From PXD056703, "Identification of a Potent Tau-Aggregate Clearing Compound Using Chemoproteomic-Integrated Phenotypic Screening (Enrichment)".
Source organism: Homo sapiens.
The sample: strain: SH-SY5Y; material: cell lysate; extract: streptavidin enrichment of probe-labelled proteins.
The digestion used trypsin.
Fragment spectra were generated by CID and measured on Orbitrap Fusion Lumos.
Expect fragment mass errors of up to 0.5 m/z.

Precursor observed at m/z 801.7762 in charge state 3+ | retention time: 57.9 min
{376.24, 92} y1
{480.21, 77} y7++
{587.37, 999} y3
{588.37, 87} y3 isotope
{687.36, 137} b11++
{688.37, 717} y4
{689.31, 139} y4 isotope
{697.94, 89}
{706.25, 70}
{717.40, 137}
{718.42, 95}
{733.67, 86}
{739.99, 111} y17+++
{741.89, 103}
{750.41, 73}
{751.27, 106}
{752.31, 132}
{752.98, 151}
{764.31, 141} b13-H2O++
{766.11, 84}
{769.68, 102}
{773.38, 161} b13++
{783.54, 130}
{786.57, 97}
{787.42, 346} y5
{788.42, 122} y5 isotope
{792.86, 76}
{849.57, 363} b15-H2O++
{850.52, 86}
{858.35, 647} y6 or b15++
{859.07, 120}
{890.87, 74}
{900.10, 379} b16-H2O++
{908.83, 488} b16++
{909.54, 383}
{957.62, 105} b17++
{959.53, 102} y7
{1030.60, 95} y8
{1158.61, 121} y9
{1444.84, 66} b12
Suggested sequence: VSESEGK(tmt)LEGQATAVTPNK(tmt), probability 0.99
Modified residues: a TMT 6/10/11-plex tag on K7 and a TMT 6/10/11-plex tag on K19
Elemental formula: C97[13C]8H177N25[15N]2O36
Calculated mass: 2402.3059 Da
Mass error: +0.4 ppm
Intensity explained: 71%
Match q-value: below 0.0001
Protein's organism: Homo sapiens